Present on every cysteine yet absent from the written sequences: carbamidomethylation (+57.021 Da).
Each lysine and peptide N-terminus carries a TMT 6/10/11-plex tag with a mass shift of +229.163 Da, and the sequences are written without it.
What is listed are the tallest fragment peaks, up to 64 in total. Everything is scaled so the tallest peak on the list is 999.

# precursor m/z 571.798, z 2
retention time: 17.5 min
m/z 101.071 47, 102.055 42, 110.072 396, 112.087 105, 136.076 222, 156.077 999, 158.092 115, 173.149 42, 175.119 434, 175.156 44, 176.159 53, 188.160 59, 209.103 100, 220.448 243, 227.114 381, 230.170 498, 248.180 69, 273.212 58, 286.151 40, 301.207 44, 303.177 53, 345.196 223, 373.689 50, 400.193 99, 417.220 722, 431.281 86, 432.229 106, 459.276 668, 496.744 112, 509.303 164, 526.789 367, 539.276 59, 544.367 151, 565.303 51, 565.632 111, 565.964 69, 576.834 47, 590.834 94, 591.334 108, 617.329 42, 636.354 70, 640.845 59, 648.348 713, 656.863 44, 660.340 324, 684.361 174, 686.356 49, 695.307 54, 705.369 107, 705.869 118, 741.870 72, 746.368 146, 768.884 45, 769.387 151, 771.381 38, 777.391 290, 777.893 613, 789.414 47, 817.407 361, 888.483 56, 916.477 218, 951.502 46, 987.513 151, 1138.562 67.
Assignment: LNCEAVAH (secure, 98%)
PTMs: only the fixed ones
Matched intensity: 30%
Bonds covered: 5 of 7
Precursor neutral mass: 1141.581 Da
Peptide ends: one end was not made by the enzyme
Stretches of unproven order: L1-C3
Annotated peaks:
mz,ion
102.055,Imm-E
110.072,Imm-H
156.077,y1
209.103,y2-H2O
227.114,y2
230.170,whole tag
617.329,b3
746.368,b4
789.414,a5
817.407,b5
888.483,a6
916.477,b6
987.513,b7

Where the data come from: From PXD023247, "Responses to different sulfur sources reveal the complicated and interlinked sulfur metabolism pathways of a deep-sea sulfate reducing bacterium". Source organism: Oceanidesulfovibrio marinus. Sample details: run type: fraction series; strain: CS1; material: cells. Protein cleavage by trypsin. Measured on Q Exactive Plus (HCD).